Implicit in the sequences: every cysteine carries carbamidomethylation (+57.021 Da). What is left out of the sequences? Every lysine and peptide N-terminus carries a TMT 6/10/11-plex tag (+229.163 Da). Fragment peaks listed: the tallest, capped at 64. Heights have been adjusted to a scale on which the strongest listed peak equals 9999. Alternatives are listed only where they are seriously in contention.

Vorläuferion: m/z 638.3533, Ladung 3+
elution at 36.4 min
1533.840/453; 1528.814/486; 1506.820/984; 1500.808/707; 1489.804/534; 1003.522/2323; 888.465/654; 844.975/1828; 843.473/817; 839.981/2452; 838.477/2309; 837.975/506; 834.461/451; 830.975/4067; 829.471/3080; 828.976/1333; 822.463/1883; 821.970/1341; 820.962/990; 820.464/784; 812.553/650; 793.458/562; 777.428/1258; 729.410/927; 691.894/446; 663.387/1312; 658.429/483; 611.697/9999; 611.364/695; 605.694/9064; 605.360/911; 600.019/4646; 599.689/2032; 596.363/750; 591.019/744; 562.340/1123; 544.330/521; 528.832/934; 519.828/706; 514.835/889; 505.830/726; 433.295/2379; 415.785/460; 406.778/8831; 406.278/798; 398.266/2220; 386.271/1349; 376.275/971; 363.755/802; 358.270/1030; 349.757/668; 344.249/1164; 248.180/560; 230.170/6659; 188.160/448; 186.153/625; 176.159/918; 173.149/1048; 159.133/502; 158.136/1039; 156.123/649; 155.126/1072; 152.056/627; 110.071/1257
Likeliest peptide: RKS[+79.9663]PENTEGK
Match probability: 99%
Mods: phosphorylation on S3 | Explained intensity: 38% | Cleavages seen: 7 of 9 | Organism: Homo sapiens | Neutral mass: 1912.038 Da | Order taken from the database: K2-S3, P4-E5
Interpreted peaks:
1533.840/453 <?>; 1528.814/486 <?>; 1506.820/984 <?>; 1500.808/707 <?>; 1489.804/534 <?>; 1003.522/2323 <y7+>; 888.465/654 <y6-H2O+>; 844.975/1828 <?>; 843.473/817 <?>; 839.981/2452 <?>; 838.477/2309 <?>; 837.975/506 <?>; 834.461/451 <?>; 830.975/4067 <?>; 829.471/3080 <?>; 828.976/1333 <?>; 822.463/1883 <?>; 821.970/1341 <?>; 820.962/990 <?>; 820.464/784 <?>; 812.553/650 <b3-H3PO4+>; 793.458/562 <?>; 777.428/1258 <y5+>; 729.410/927 <?>; 691.894/446 <b8-H3PO4++>; 663.387/1312 <y4+>; 658.429/483 <?>; 611.697/9999 <?>; 611.364/695 <?>; 605.694/9064 <precursor-H3PO4+++>; 605.360/911 <?>; 600.019/4646 <?>; 599.689/2032 <?>; 596.363/750 <?>; 591.019/744 <?>; 562.340/1123 <y3+>; 544.330/521 <y3-H2O+>; 528.832/934 <?>; 519.828/706 <b5-H3PO4++>; 514.835/889 <?>; 505.830/726 <?>; 433.295/2379 <y2+>; 415.785/460 <?>; 406.778/8831 <b3-H3PO4++>; 406.278/798 <?>; 398.266/2220 <?>; 386.271/1349 <b1+>; 376.275/971 <y1+>; 363.755/802 <b2-NH3++>; 358.270/1030 <?>; 349.757/668 <?>; 344.249/1164 <?>; 248.180/560 <?>; 230.170/6659 <tag ion>; 188.160/448 <?>; 186.153/625 <?>; 176.159/918 <?>; 173.149/1048 <?>; 159.133/502 <?>; 158.136/1039 <?>; 156.123/649 <?>; 155.126/1072 <?>; 152.056/627 <?>; 110.071/1257 <?>

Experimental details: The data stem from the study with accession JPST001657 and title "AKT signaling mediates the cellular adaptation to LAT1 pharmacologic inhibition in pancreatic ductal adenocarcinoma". The sample was sourced from Homo sapiens. Protease: trypsin. Acquisition was done on Q Exactive.